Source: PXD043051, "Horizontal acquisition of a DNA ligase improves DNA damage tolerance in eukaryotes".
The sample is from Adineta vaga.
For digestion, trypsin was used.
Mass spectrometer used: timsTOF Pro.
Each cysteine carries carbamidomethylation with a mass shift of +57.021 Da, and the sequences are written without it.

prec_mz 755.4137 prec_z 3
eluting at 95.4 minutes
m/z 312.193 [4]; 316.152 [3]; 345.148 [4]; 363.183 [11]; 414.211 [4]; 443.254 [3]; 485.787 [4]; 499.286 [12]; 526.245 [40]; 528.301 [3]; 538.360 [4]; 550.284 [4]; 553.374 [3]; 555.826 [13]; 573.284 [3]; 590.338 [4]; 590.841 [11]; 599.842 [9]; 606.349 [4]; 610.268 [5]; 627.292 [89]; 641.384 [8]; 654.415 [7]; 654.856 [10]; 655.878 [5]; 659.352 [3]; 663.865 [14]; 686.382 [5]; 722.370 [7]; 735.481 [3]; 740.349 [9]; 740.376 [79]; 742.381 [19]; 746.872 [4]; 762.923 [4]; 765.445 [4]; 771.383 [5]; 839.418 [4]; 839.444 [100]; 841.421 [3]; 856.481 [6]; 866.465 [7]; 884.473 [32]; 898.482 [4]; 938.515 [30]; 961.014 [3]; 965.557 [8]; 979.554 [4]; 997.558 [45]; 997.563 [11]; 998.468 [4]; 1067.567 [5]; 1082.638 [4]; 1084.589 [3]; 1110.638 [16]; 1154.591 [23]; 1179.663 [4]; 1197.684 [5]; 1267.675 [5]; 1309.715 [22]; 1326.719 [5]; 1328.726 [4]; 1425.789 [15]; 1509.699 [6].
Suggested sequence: VDETKPTLLISEVVLTYMGR, very strong, 99%
Modifications: none
Chemical formula: C101H170N24O32S
Theoretical neutral mass: 2263.2134 Da
Precursor error: +2.6 ppm
Matched intensity: 77%
Cleavages seen: 12 of 19
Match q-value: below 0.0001
Precursor neutral mass: 2263.219 Da
Order not shown by the fragments: V1-K5, P6-T7, M18-R20
Marked peaks: 312.193 internal PTL; 316.152 a3; 363.183 y3; 443.254 internal LISE; 499.286 b9 2+; 526.245 y4; 538.360 internal PTLLI; 555.826 b10 2+; 573.284 b5; 590.338 b11-H2O 2+; 610.268 y5-NH3; 627.292 y5; 654.856 b12-H2O 2+; 663.865 b12 2+; 722.370 y6-H2O; 740.376 y6; 762.923 b14 2+; 771.383 b7; 839.444 y7; 856.481 a8; 866.465 b8-H2O; 884.473 b8; 938.515 y8; 979.554 b9-H2O; 997.558 b9; 1067.567 y9; 1110.638 b10; 1154.591 y10; 1179.663 b11-H2O; 1197.684 b11; 1267.675 y11; 1326.719 b12; 1425.789 b13